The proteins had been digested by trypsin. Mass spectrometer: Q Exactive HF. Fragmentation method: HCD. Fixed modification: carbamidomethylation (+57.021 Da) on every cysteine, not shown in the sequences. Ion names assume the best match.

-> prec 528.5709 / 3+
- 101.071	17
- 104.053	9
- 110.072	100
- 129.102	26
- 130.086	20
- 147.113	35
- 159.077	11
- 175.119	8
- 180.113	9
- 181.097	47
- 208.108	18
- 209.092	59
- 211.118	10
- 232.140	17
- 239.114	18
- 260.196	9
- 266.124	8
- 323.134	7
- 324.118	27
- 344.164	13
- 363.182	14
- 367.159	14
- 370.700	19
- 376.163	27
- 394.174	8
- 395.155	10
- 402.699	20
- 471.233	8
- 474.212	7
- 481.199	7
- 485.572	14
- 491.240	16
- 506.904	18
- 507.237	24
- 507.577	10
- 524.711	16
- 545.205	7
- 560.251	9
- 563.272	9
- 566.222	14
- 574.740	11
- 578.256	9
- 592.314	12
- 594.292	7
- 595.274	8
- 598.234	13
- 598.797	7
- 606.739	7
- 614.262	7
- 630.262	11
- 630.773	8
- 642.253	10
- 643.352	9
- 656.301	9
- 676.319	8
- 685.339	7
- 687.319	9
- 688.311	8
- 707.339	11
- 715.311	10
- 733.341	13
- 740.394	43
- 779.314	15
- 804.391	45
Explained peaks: {"y1 +K": 147.113, "y2 +I": 260.196, "y5 +GM(+15.99)Q": 592.314, "y6 +D": 707.339, "y7 +P": 804.391, "y7 2+": 402.699, "y8 2+ +H": 471.233, "y10 2+ +M(+15.99)T": 595.274, "y12 2+ +DA": 688.311, "b2 +(-17.03)-QP": 209.092, "b3 +D": 324.118, "b4 +A": 395.155, "y1-H2O": 129.102, "y1-NH3": 130.086, "y7-CH4SO": 740.394, "y7-CH4SO 2+": 370.700, "y10-CH4SO 2+": 563.272, "y12-CH4SO 2+": 656.301, "a2": 181.097, "a4": 367.159, "precursor-CH4SO 3+": 507.237, "int(TH-CO)": 211.118, "int(TH)": 239.114, "int(PDGM(+15.99)Q)": 545.205, "imm Q": 101.071, "imm M": 104.053, "imm H": 110.072}
ID: (-17.03)-QPDAM(+15.99)THPDGM(+15.99)QIK (confidence 90%)
Mods: cyclisation to pyroglutamate on the N-terminus, oxidation on M5 and oxidation on M11
Elemental formula: C65H102N18O24S2
Theoretical neutral mass: 1582.6756 Da
Precursor mass error: +9.6 ppm
Explained intensity: 60%
Measured neutral mass: 1582.691 Da
Residues the ladder does not order: Q1-P2, M5-T6, G10-Q12